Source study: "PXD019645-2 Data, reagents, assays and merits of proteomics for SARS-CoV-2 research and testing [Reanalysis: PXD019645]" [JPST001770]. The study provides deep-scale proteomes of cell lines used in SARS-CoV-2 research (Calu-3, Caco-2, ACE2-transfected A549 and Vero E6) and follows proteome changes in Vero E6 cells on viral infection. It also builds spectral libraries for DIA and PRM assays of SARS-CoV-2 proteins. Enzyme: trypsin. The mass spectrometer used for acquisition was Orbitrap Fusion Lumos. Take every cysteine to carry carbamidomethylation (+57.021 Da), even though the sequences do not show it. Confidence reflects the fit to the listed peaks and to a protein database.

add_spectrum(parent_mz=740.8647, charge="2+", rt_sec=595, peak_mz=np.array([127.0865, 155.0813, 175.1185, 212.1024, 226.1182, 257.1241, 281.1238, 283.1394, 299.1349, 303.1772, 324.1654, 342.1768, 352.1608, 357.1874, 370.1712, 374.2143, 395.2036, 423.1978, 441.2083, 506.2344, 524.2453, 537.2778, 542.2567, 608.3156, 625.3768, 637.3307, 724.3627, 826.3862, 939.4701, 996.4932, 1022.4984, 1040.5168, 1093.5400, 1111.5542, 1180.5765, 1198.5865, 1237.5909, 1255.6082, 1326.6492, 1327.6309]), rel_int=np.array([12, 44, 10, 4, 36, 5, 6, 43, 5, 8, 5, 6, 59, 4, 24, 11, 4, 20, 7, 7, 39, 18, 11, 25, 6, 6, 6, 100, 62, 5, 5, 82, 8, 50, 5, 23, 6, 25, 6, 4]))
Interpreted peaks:
  127.09 a2
  155.08 b2
  175.12 y1
  226.12 b3
  283.14 b4
  342.18 a5
  352.16 b5-H2O
  370.17 b5
  996.49 y9-H2O
  1093.54 y10-H2O
  1111.55 y10
  1180.58 y11-H2O
  1198.59 y11
  1237.59 y12-H2O
  1255.61 y12
  1326.65 y13
Peptide: GPAGSPTSSCPLPPR
Conf.: fairly confident
Mods: only the fixed ones
Calculated mass: 1479.7140 Da
Cleavages seen: 5 of 14
Neutral mass: 1479.715 Da
Order taken from the database: G1-P2, P6-P14